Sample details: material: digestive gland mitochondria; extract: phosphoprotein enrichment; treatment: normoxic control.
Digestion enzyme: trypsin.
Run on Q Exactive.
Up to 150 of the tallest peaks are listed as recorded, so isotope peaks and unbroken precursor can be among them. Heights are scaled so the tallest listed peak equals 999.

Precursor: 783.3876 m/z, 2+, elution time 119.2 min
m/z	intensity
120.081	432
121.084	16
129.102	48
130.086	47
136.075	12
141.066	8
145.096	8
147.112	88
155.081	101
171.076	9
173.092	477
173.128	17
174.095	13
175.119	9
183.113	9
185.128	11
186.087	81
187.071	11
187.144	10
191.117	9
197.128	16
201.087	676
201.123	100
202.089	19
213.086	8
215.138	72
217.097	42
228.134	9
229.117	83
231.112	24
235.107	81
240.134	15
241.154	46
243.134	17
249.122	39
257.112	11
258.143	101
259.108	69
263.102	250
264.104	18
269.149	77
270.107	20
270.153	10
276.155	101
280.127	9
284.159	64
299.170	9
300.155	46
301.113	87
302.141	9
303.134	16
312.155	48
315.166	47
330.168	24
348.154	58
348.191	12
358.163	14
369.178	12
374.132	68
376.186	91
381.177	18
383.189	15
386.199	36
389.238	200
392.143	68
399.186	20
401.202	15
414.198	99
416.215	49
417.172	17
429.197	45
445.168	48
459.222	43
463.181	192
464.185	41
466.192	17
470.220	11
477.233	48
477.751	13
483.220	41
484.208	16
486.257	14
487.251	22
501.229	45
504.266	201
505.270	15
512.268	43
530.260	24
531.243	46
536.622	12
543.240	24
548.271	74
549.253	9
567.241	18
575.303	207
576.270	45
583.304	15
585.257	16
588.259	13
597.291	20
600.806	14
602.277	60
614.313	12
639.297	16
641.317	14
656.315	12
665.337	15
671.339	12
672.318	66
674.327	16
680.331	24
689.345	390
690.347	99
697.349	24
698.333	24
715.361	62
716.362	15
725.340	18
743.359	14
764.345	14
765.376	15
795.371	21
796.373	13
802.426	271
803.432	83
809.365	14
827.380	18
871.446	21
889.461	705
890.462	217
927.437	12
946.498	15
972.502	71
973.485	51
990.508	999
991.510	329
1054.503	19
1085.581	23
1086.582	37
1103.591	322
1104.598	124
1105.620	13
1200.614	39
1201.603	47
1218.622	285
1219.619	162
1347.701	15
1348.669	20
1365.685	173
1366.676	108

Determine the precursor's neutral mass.
1564.761 Da, which is the difference m/z − 1.00728 multiplied by 2.

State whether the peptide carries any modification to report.
No, there is none to report.

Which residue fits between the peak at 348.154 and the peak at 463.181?
For a gap of 115.027, the match is aspartate (D), with residue mass 115.027.

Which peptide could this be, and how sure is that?
AEFDLTSLNADLEK, 99%

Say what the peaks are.
120.081 immonium F, 121.084 immonium F+i, 129.102 y1-H2O, 130.086 y1-NH3, 147.112 y1, 173.092 a2, 173.128 int(SL-CO), 174.095 a2+i, 183.113 int(SL-H2O), 186.087 int(NA), 187.071 int(AD), 187.144 int(LT-CO), 197.128 int(LT-H2O), 201.087 b2, 201.123 int(SL), 202.089 b2+i, 215.138 int(LT), 228.134 int(LN), 229.117 int(DL), 235.107 int(FD-CO), 243.134 int(LE), 258.143 y2-H2O, 263.102 int(FD), 264.104 int(FD)+i, 276.155 y2, 299.170 int(LNA), 300.155 int(ADL), 301.113 int(NAD), 312.155 int(DLT-H2O), 315.166 int(SLN), 330.168 int(DLT), 348.154 b3, 358.163 int(DLE), 374.132 int(EFD-H2O), 376.186 int(FDL), 389.238 y3, 392.143 int(EFD), 414.198 int(LNAD), 416.215 int(TSLN), 429.197 int(ADLE), 445.168 b4-H2O, 463.181 b4, 464.185 b4+i, 477.233 int(FDLT), 486.257 y4-H2O, 504.266 y4, 505.270 y4+i, 548.271 a5, 575.303 y5, 576.270 b5, 600.806 y11-H2O(2+), 671.339 y6-H2O, 672.318 y6-NH3, 689.345 y6, 690.347 y6+i, 764.345 b7, 802.426 y7, 803.432 y7+i, 871.446 y8-H2O, 889.461 y8, 890.462 y8+i, 972.502 y9-H2O, 973.485 y9-NH3, 990.508 y9, 991.510 y9+i, 1085.581 y10-H2O, 1103.591 y10, 1104.598 y10+i, 1200.614 y11-H2O, 1218.622 y11, 1219.619 y11+i, 1348.669 y12-NH3, 1365.685 y12

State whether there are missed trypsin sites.
It has none.

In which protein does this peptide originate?
Heavy metal-binding protein HIP (P83425), residues 26 to 39; the same sequence is also encoded elsewhere (other genes: 3).

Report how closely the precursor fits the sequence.
Using the theoretical m/z of 783.3883, one obtains an error of -0.9 ppm.